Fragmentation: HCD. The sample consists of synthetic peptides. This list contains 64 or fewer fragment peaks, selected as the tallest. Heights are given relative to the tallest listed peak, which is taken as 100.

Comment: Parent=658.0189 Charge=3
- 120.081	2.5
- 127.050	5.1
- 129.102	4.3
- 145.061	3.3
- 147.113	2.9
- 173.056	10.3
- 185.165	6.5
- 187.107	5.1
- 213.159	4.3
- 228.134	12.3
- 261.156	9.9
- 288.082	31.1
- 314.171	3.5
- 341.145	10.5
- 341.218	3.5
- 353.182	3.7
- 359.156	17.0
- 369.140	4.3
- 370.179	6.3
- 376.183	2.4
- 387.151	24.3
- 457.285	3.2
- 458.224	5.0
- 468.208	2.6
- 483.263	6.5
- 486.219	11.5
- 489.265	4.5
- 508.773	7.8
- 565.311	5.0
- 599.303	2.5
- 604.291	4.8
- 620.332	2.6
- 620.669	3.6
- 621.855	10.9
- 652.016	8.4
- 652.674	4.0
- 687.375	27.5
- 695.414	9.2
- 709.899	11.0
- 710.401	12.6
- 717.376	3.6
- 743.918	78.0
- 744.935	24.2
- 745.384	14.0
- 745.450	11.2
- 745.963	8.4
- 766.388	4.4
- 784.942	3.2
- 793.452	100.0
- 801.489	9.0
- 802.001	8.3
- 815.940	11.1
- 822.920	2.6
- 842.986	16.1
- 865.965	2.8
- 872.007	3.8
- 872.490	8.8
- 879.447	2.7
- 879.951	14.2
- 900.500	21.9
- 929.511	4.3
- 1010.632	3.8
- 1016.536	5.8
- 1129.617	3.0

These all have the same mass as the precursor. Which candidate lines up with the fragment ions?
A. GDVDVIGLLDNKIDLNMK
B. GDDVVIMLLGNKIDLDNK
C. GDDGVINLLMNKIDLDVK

The answer is B. How many b and y ions does each candidate match? 10 for A, 21 for B and 5 for C.

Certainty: 99%
Peak annotations: 129.102 y(1)-H2O; 145.061 a(2); 147.113 y(1); 173.056 b(2); 185.165 int. VI-CO; 213.159 int. VI; 261.156 y(2); 288.082 b(3); 314.171 int. DVV; 359.156 y(3)-NH3; 369.140 b(4)-H2O; 376.183 y(3); 387.151 b(4); 457.285 int. VIML; 458.224 a(5); 468.208 b(5)-H2O; 486.219 b(5); 489.265 y(4); 508.773 y(9)++; 565.311 y(10)++; 599.303 b(6); 604.291 y(5); 621.855 y(11)++; 652.016 prec-H2O+++; 687.375 y(12)++; 717.376 y(6); 743.918 y(13)++; 784.942 y(14)-NH3++; 793.452 y(14)++; 842.986 y(15)++; 900.500 y(16)++; 1016.536 y(9); 1129.617 y(10)